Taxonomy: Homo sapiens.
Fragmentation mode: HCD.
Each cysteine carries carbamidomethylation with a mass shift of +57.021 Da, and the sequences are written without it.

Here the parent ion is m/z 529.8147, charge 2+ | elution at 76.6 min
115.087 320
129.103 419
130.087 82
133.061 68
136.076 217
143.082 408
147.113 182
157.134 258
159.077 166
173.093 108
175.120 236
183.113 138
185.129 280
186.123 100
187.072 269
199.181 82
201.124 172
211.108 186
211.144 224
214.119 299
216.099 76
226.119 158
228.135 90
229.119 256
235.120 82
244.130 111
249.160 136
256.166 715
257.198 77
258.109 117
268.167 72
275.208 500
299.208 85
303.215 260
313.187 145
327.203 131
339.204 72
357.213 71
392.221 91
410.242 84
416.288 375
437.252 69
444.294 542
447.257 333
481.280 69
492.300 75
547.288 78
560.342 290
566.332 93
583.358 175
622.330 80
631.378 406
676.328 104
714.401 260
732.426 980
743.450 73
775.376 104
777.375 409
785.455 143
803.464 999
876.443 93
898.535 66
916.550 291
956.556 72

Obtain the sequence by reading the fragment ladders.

Taking the precursor at m/z 529.8147 with its charge of 2+, we get a neutral mass of 1057.615 Da.

y series from the C-terminal end, starting value H2O + H+ (19.018):
y1 147.113: +128.095 = K
y2 275.208: +128.095 = K
y4 447.257: +172.049 = a gap, perhaps D + G
y5 560.342: +113.085 = L/I
y6 631.378: +71.036 = A
y7 732.426: +101.048 = T
y8 803.464: +71.038 = A
y9 916.550: +113.086 = L/I
From the last y ion to the intact peptide (MH+): 142.07 = perhaps A + A

b series from the N-terminal end, starting value H+ (1.007):
b2 143.082: +142.075 = perhaps A + A
b3 256.166: +113.084 = L/I
b4 327.203: +71.037 = A

Result: <142.075>LATAL<172.049>KK, incomplete where a mass is shown. L = Leu or Ile.

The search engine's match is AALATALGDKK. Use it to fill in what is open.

- AA: calculated 142.074, observed 142.075
- GD: calculated 172.048, observed 172.049
Peptide mass: 1057.613 Da (calculated).

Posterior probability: 99%
Fragment matches:
- a(2), 115.09
- y(1)-H2O, 129.10
- y(1)-NH3, 130.09
- b(2), 143.08
- y(1), 147.11
- internal AL-CO, 157.13
- internal AT, 173.09
- internal AL, 185.13
- internal DK, 244.13
- b(3), 256.17
- y(2)-H2O, 257.20
- y(2), 275.21
- a(4), 299.21
- b(4), 327.20
- internal ALAT, 357.21
- b(5)-H2O, 410.24
- y(4), 447.26
- b(6)-H2O, 481.28
- y(5), 560.34
- y(6), 631.38
- y(7), 732.43
- y(8)-H2O, 785.46
- y(8), 803.46
- y(9)-H2O, 898.54
- y(9), 916.55